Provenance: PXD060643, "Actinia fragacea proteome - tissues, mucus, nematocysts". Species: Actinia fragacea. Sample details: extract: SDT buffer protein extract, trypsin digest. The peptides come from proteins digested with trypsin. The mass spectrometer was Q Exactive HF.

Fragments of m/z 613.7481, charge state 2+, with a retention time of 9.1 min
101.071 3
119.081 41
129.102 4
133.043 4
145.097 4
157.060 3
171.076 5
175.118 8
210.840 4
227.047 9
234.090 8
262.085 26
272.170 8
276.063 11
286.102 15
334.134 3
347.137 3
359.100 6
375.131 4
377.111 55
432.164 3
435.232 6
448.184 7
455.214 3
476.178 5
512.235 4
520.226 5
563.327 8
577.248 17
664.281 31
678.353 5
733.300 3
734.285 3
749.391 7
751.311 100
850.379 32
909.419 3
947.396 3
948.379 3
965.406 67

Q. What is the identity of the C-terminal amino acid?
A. Arginine [R].

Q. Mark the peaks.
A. 175.118 = y1+; 520.226 = y4+; 577.248 = y5+; 664.281 = y6+; 751.311 = y7+; 850.379 = y8+; 965.406 = y9+; 262.085 = b2+; 377.111 = b3+; 476.178 = b4+; 432.164 = y3-NH3+; 733.300 = y7-H2O+; 734.285 = y7-NH3+; 947.396 = y9-H2O+; 948.379 = y9-NH3+; 359.100 = b3-H2O+; 234.090 = a2+; 448.184 = a4+; 276.063 = int(C(cam)D); 375.131 = int(C(cam)DV); 133.043 = immonium C(cam)

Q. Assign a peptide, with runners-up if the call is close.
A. TC(cam)DVSSGAC(cam)NR (0.99)

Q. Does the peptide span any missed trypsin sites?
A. None were missed.

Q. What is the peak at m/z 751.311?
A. m/z: 751.311 | Ion: y7+ | Description: the last 7 residues (SSGACNR), charge 1+

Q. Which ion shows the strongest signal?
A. The ion y7+ gives the peak at m/z 751.311; it corresponds to the last 7 residues (SSGACNR), charge 1+.